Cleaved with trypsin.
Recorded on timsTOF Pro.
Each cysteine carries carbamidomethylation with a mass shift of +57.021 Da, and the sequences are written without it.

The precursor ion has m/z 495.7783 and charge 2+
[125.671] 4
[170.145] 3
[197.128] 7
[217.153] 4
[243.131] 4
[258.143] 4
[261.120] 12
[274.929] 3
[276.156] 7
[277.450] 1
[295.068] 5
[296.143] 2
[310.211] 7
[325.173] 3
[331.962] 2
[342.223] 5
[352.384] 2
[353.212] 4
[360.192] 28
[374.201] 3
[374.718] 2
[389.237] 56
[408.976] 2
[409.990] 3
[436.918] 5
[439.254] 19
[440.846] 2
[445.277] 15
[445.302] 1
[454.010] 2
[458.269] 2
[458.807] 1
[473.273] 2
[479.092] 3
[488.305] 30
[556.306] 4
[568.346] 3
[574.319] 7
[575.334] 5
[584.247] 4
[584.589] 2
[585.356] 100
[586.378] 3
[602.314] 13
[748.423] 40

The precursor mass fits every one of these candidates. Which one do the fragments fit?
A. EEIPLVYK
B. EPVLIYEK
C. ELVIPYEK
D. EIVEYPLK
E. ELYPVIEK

Result: E, ELYPVIEK. The matched b and y ions number 0 for A, 2 for B, 4 for C, 3 for D and 8 for E.

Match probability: 99%
Peak assignments: {"y2": 276.156, "y3": 389.237, "y4": 488.305, "y5": 585.356, "y6": 748.423, "y6^2": 374.718, "b2": 243.131, "b5": 602.314, "y2-18": 258.143, "a5": 574.319, "internal-PV": 197.128, "internal-YP": 261.120, "internal-PVI": 310.211, "internal-YPV": 360.192, "internal-PVIE": 439.254, "internal-LYPV": 473.273}